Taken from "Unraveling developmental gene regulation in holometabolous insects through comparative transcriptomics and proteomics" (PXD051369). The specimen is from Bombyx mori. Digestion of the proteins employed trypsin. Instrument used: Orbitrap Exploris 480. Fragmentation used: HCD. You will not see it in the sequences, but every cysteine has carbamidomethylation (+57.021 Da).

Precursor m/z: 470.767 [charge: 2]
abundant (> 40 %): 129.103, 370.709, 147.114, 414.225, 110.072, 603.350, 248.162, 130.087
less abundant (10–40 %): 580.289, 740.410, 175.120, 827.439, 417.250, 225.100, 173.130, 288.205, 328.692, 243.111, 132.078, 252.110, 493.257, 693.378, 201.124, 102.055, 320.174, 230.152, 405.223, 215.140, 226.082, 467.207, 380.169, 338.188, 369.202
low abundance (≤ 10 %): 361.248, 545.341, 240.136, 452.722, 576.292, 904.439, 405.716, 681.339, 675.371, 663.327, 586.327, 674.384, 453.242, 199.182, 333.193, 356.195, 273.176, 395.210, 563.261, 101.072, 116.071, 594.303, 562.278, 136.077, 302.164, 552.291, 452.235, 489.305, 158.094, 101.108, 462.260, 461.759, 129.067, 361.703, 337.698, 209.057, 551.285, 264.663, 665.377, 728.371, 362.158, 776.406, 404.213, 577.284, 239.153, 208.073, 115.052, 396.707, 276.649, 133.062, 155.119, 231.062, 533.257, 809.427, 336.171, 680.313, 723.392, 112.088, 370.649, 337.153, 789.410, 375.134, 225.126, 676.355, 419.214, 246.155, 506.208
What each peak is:
mz,ion
129.103,y1-H2O
370.709,y6 2+
147.114,y1
414.225,y7 2+
110.072,Imm-H
603.350,y5
248.162,y2
130.087,y1-NH3
580.289,b5
740.410,y6
827.439,y7
225.100,int SH
173.130,a2
243.111,int NQ
252.110,int HN
493.257,int HNQL
693.378,b6
201.124,b2
320.174,b3-H2O
230.152,y2-H2O
405.223,y7-H2O 2+
215.140,int LT
467.207,int SHNQ
380.169,int HNQ
338.188,b3
361.248,y3
405.716,y7-NH3 2+
586.327,y5-NH3
356.195,int NQL
563.261,b5-NH3
101.072,Imm-Q
562.278,b5-H2O
552.291,a5
489.305,y4
101.108,Imm-K
462.260,precursor-H2O 2+ M+1
461.759,precursor-H2O 2+
361.703,y6-H2O 2+
665.377,a6
776.406,b7-H2O
809.427,y7-H2O
Call: LSHNQLTK - 99%
Formula: C40H69N13O13 | Calculated monoisotopic mass: 939.5138 Da | Bonds covered: 7 of 7 | Observed mass: 939.519 Da